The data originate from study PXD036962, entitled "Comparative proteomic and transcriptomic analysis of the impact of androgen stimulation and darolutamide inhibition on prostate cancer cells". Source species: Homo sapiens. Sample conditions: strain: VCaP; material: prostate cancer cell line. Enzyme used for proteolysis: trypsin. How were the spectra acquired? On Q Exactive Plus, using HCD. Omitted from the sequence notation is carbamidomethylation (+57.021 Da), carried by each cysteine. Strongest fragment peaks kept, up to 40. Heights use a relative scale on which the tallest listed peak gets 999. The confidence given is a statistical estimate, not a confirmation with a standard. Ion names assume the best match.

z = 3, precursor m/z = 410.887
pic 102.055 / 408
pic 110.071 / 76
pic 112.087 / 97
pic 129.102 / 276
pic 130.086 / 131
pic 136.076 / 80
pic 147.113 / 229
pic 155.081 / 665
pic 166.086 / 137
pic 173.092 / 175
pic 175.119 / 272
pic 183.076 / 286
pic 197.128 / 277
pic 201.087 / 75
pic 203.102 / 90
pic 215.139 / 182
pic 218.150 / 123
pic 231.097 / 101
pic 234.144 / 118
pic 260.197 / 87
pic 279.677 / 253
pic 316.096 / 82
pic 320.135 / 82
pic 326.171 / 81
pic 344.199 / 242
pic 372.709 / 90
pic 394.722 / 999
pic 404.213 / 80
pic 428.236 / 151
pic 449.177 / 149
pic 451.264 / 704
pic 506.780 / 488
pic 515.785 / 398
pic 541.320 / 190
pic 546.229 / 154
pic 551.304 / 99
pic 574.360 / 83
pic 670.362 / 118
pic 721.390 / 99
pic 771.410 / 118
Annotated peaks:
102.055: a1
112.087: imm R-NH3
173.092: a2
175.119: y1
183.076: b2-H2O
197.128: internal-LT-H2O
201.087: b2
203.102: internal-TE-CO
215.139: internal-LT
231.097: internal-TE
279.677: y4²⁺
344.199: y5²⁺
394.722: y6²⁺
428.236: y3-NH3
451.264: y7²⁺
506.780: y8-H2O²⁺
515.785: y8²⁺
541.320: y4-NH3
551.304: y9²⁺
670.362: y5-NH3
771.410: y6-NH3
Candidate sequences:
#1 EAELTEINRR (very high, 99%)
Mods: none
Molecular formula: C50H87N17O19
Calculated monoisotopic mass: 1229.6364 Da
Backbone bonds with an ion: 7 of 9
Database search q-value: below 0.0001
Protein: 1-phosphatidylinositol 4,5-bisphosphate phosphodiesterase beta-3 (PLCB3, Q01970)
Residues whose order the peaks leave open: I7-R9